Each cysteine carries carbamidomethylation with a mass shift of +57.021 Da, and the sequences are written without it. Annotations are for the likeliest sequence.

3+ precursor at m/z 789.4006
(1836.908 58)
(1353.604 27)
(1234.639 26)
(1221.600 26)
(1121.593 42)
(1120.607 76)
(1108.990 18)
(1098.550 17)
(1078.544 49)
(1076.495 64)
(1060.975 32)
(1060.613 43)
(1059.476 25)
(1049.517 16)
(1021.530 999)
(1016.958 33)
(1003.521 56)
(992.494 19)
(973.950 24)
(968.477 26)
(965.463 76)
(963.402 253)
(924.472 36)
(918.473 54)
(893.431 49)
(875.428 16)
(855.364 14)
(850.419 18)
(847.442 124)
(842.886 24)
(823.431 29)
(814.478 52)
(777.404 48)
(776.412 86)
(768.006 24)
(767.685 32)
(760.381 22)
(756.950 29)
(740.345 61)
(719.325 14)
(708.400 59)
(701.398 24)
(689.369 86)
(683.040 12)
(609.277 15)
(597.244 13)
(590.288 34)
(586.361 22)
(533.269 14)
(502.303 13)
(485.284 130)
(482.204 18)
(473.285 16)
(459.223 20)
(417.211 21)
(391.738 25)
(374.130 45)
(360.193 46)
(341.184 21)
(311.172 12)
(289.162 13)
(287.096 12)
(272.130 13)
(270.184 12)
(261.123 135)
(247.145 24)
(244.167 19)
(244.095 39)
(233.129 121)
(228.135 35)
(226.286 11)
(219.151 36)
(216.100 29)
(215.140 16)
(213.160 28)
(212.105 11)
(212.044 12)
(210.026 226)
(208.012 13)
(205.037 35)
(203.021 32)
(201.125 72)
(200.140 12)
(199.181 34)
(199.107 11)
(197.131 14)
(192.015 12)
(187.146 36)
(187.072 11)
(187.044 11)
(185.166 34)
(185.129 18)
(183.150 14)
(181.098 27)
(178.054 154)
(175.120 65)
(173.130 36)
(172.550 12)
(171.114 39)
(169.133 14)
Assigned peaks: 708.40 y5; 823.43 y6 +D; 924.47 y7 +T; 1021.53 y8 +P; 1120.61 y9 +V; 1836.91 y16; 968.48 y17(2+) +V; 1098.55 y19(2+) +PY; 171.11 b2 +GI; 760.38 b7; 1003.52 y8-H2O; 287.10 int(GND); 360.19 int(PYV); 374.13 int(SGND); 719.33 int(PTDELY)
Putative peptide: GIPYVTESGNDIVPTDELYRK (0.90)
PTMs: none
Precursor error: -0.1 ppm
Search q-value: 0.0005
Source protein: U1 SNP1-associating protein 1 (USA1, Q03714)
Protein positions: 397-417
Organism: Saccharomyces cerevisiae
Observed mass: 2365.180 Da
Residues whose order the peaks leave open: G1-I2, P3-Y4, T6-E7, S8-I12, E17-K21

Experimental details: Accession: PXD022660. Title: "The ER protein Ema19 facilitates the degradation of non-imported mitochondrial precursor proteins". The study's record names Chlamydomonas reinhardtii and Saccharomyces cerevisiae. Experimental condition: material: cell lysate; medium: full medium with 2% glucose; extract: GFP-Trap co-immunoprecipitation, on-bead tryptic digest. Proteins were cut into peptides with trypsin. Instrument: Q Exactive HF. The software merged each recognised isotope cluster into one peak at charge 1.